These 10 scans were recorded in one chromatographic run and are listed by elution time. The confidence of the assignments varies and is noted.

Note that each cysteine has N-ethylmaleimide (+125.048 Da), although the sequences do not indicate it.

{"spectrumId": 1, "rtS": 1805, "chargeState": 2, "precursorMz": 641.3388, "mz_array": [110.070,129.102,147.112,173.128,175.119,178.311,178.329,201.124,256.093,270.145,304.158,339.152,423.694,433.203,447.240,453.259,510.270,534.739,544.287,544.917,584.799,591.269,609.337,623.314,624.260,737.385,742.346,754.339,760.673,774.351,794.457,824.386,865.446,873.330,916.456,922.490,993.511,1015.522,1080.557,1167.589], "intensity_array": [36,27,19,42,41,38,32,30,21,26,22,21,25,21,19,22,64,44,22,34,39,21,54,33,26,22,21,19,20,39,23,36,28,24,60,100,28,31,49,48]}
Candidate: ISSAGQQVTAYR at M+1 0.90
PTMs: none
Annotation: 175.119 is y1, 510.270 is y4, 609.337 is y5, 737.385 is y6, 865.446 is y7, 922.490 is y8, 993.511 is y9, 1080.557 is y10, 1167.589 is y11, 201.124 is b2, 270.145 is b3-18, 173.128 is a2

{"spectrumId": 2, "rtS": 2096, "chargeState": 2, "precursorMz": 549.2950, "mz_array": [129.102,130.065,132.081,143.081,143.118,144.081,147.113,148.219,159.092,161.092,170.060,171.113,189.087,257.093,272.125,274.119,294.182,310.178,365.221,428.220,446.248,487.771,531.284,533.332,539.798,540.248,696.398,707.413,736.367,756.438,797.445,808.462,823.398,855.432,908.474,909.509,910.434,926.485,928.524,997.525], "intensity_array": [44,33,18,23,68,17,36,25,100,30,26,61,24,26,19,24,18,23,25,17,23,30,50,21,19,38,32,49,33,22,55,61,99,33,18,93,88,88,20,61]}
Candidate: VAETYTLATK at M+1 0.90
PTMs: none
Annotation: 147.113 is y1, 533.332 is y5, 696.398 is y6, 797.445 is y7, 926.485 is y8, 997.525 is y9, 171.113 is b2, 129.102 is y1-18, 908.474 is y8-18, 143.118 is a2, 539.798 is precursor-18^2+

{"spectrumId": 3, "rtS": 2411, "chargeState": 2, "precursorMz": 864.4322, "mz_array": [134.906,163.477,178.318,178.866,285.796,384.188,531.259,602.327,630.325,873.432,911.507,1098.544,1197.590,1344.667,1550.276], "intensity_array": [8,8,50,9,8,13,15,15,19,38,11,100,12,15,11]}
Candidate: PTGQFVPQPATQEEAK 0.90
PTMs: none
Annotation: 873.432 is y8, 1098.544 is y10, 384.188 is b4, 531.259 is b5, 630.325 is b6, 602.327 is a6

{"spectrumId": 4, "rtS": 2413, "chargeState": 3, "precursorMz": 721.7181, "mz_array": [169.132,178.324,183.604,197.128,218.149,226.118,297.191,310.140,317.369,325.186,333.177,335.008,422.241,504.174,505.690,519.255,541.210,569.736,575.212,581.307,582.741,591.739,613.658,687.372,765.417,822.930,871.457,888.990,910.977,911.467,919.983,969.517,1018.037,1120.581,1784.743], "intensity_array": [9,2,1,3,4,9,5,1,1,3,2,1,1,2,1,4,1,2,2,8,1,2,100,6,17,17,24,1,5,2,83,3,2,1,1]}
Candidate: GAPVPPN(deam)GVPRPAAQAGQPPQR 0.90
PTMs: deamidation on N7
Annotation: 1120.581 is y11, 687.372 is y13^2+, 765.417 is y15^2+, 822.930 is y16^2+, 871.457 is y17^2+, 919.983 is y18^2+, 969.517 is y19^2+, 1018.037 is y20^2+, 226.118 is b3, 325.186 is b4, 422.241 is b5, 911.467 is y18-17^2+, 297.191 is a4, 169.132 is int(PV-28), 197.128 is int(PV), 310.140 is int(PPN(deam))

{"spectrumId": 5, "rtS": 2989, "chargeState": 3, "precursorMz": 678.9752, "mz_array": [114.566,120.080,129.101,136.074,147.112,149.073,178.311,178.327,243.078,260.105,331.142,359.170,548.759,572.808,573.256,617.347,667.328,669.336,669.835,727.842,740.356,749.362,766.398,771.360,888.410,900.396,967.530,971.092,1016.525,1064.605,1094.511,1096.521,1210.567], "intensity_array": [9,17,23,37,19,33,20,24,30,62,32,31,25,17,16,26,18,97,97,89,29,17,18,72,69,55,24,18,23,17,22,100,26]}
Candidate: MQAYSPFNPVGAQHHYTS 0.90
PTMs: none
Annotation: 900.396 is y8, 1096.521 is y10, 548.759 is y10^2+, 1210.567 is y11, 727.842 is y13^2+, 771.360 is y14^2+, 888.410 is y16^2+, 260.105 is b2, 331.142 is b3, 243.078 is b2-17, 359.170 is int(PFN), 120.080 is immonium F, 136.074 is immonium Y

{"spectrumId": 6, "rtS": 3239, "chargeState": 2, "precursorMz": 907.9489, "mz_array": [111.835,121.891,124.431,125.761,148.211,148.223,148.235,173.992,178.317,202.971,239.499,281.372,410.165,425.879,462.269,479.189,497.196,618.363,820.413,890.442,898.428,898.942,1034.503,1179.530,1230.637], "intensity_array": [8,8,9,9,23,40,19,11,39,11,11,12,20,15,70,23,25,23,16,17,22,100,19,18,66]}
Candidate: QPSNSAPVVDSN(deam)GVPAFK 0.90
PTMs: deamidation on N12
Annotation: 462.269 is y4, 618.363 is y6, 820.413 is y8, 1034.503 is y10, 1230.637 is y12, 410.165 is b4-17, 497.196 is b5-17, 1179.530 is b12-18, 898.942 is precursor-18^2+

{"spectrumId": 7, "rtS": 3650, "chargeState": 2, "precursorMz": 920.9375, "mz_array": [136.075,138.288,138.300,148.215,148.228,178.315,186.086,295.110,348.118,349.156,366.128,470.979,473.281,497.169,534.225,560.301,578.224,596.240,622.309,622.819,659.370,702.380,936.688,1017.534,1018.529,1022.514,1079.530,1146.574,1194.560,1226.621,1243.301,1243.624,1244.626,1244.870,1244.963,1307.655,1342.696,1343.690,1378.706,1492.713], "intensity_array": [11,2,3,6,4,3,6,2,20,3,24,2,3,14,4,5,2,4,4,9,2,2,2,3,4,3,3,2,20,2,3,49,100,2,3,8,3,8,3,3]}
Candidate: GQYNAIN(deam)GSFEVGNELK 0.99
PTMs: deamidation on N7
Annotation: 560.301 is y5, 659.370 is y6, 1022.514 is y9, 1079.530 is y10, 1194.560 is y11, 1307.655 is y12, 1378.706 is y13, 1492.713 is y14, 186.086 is b2, 349.156 is b3, 534.225 is b5, 136.075 is immonium Y

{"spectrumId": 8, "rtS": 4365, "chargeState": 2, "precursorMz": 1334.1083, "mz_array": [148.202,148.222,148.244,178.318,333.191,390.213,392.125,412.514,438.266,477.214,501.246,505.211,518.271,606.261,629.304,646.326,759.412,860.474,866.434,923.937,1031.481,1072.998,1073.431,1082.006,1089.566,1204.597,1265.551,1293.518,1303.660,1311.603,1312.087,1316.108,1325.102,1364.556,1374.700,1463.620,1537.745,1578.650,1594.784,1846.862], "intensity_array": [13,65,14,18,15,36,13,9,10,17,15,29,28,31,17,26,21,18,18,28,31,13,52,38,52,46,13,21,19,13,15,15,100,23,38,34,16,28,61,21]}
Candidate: CYITSQN(deam)HGYAVDTQTLQQGWK 0.95
PTMs: deamidation on N7
Annotation: 333.191 is y2, 390.213 is y3, 518.271 is y4, 646.326 is y5, 759.412 is y6, 1089.566 is y9, 1204.597 is y10, 1303.660 is y11, 1374.700 is y12, 1594.784 is y14, 1846.862 is y16, 923.937 is y16^2+, 1031.481 is y18^2+, 1082.006 is y19^2+, 392.125 is b2, 505.211 is b3, 606.261 is b4, 1073.431 is b8, 1293.518 is b10, 1364.556 is b11, 1463.620 is b12, 1578.650 is b13, 501.246 is y4-17, 629.304 is y5-17, 1072.998 is y19-18^2+, 477.214 is a3, 1325.102 is precursor-18^2+

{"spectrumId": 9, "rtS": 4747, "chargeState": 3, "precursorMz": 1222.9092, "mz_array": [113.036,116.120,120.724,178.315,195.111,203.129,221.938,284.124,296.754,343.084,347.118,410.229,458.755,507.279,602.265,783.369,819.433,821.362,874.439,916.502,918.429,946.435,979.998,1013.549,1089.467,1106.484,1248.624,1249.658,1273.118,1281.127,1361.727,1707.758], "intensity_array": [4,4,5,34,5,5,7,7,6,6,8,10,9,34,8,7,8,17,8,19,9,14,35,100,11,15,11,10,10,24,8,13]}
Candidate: FYAPPNMPGMPPM(ox)PYPPQQFGQYPPPPPGAAGPR at M+1 0.55
Annotation: 819.433 is y9, 410.229 is y9^2+, 916.502 is y10, 458.755 is y10^2+, 1013.549 is y11, 507.279 is y11^2+, 979.998 is y19^2+, 821.362 is b7, 918.429 is b8, 1106.484 is b10, 1707.758 is b15, 874.439 is y17-17^2+, 1089.467 is b10-17, 602.265 is int(PPM(ox)PY)

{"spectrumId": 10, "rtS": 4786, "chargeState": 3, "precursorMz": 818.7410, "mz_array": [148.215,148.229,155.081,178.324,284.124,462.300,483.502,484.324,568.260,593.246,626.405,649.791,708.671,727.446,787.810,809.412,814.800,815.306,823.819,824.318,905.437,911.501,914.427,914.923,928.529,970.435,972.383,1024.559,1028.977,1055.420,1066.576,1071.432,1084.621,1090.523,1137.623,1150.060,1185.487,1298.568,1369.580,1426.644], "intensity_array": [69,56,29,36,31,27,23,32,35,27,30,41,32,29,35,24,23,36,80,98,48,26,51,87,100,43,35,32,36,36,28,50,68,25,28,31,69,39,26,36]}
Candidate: DEDRDCIVNLAGVSNTAAPIVR at M+1 0.99
PTMs: only the fixed ones
Annotation: 484.324 is y4, 626.405 is y6, 727.446 is y7, 928.529 is y9, 1084.621 is y11, 972.383 is b7, 1071.432 is b8, 1185.487 is b9, 593.246 is b9^2+, 1298.568 is b10, 649.791 is b10^2+, 1369.580 is b11, 1426.644 is b12, 914.427 is b16^2+, 1090.523 is b20^2+, 911.501 is y9-17, 1137.623 is y12-18, 914.923 is b16^2+ M+1

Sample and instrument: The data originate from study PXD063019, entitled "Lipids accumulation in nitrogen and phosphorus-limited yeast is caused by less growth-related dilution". Organisms in this study: Yarrowia lipolytica and Rhodotorula toruloides. The enzyme used for digestion was trypsin. For these spectra the fragmentation method was HCD.